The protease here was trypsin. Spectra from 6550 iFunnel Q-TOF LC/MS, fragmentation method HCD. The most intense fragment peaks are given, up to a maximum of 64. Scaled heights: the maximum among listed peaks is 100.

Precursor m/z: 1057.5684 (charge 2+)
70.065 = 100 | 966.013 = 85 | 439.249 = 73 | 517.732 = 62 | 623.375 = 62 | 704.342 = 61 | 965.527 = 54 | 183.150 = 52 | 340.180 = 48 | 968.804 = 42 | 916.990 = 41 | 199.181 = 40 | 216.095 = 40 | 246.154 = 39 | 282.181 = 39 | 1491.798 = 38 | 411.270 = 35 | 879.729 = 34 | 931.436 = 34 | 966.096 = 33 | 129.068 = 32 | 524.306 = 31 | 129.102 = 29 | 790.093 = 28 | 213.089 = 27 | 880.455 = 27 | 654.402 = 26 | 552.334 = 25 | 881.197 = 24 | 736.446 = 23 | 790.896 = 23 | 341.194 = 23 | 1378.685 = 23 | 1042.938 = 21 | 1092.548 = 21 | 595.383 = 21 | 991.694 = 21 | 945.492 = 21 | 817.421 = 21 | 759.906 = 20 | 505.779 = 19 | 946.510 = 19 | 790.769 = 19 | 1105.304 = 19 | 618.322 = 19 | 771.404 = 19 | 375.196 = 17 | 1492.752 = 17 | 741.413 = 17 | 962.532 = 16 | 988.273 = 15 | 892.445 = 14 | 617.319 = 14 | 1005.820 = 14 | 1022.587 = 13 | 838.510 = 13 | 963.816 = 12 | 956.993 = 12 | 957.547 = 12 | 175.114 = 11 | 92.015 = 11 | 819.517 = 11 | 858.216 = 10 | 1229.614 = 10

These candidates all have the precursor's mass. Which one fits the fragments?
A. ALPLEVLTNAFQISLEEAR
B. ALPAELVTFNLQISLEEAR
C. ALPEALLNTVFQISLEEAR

The answer is ALPLEVLTNAFQISLEEAR, option A.

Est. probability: 0.99
Fragment assignments: 246.154 is y2, 375.196 is y3, 617.319 is y5, 945.492 is y8, 1092.548 is y9, 1378.685 is y12, 1491.798 is y13, 916.990 is y16++, 965.527 is y17++, 282.181 is b3, 524.306 is b5, 623.375 is b6, 736.446 is b7, 1022.587 is b10, 956.993 is y17-NH3++, 552.334 is internal-PLEVL, 70.065 is Imm-P